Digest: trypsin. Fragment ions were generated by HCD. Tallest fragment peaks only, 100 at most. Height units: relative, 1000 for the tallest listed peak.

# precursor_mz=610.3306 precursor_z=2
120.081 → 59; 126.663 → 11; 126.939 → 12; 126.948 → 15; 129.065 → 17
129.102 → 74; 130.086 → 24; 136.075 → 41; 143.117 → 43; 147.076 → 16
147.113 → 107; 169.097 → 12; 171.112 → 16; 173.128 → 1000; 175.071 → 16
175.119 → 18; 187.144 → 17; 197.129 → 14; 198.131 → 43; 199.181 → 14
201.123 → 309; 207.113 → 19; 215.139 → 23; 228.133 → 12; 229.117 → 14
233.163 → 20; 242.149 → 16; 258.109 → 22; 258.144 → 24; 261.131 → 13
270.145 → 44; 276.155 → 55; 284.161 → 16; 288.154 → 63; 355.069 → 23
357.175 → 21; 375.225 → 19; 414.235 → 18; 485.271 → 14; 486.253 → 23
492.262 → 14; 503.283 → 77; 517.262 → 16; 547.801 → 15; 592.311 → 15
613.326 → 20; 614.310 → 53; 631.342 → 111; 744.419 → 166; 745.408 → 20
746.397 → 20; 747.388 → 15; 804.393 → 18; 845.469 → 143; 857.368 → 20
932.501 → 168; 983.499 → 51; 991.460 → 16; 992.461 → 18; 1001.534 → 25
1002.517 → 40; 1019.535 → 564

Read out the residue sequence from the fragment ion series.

The precursor appears at m/z 610.3306 with charge 2+; its neutral mass is 1218.647 Da.

y ladder, read from the C-terminal end, beginning with water plus a proton (19.018):
y1 147.113: +128.095 = K
y2 276.155: +129.042 = E
y3 375.225: +99.070 = V
y4 503.283: +128.058 = Q
y5 631.342: +128.059 = Q
y6 744.419: +113.077 = L/I
y7 845.469: +101.050 = T
y8 932.501: +87.032 = S
y9 1019.535: +87.034 = S
From the end of the y ladder to the whole peptide (MH+): 200.12 = a mass that would fit L/I + S, or T + V

b series, N-terminal residue first, counted from a proton (1.007):
b2 201.123: +200.116 = a mass that would fit L/I + S, or T + V
b3 288.154: +87.031 = S

From these steps alone: [200.116]SSTLQQVEK. Read L as L or I.

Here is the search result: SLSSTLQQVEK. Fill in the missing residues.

- SL: calculated 200.116, observed 200.116
Whole peptide: calculated 1218.646 Da, measured 1218.647.

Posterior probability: 99%
Interpreted peaks:
m/z 129.10: y1-H2O
m/z 130.09: y1-NH3
m/z 147.08: internal-SS-CO
m/z 147.11: y1
m/z 173.13: a2
m/z 175.07: internal-SS
m/z 187.14: internal-TL-CO
m/z 197.13: internal-TL-H2O
m/z 201.12: b2
m/z 215.14: internal-TL
m/z 228.13: internal-QV
m/z 229.12: internal-VE
m/z 242.15: internal-LQ
m/z 258.14: y2-H2O
m/z 270.15: b3-H2O
m/z 276.16: y2
m/z 288.15: b3
m/z 357.18: b4-H2O
m/z 375.23: y3
m/z 414.24: y7-H2O^2
m/z 485.27: y4-H2O
m/z 486.25: y4-NH3
m/z 503.28: y4
m/z 613.33: y5-H2O
m/z 614.31: y5-NH3
m/z 631.34: y5
m/z 744.42: y6
m/z 845.47: y7
m/z 932.50: y8
m/z 1001.53: y9-H2O
m/z 1002.52: y9-NH3
m/z 1019.54: y9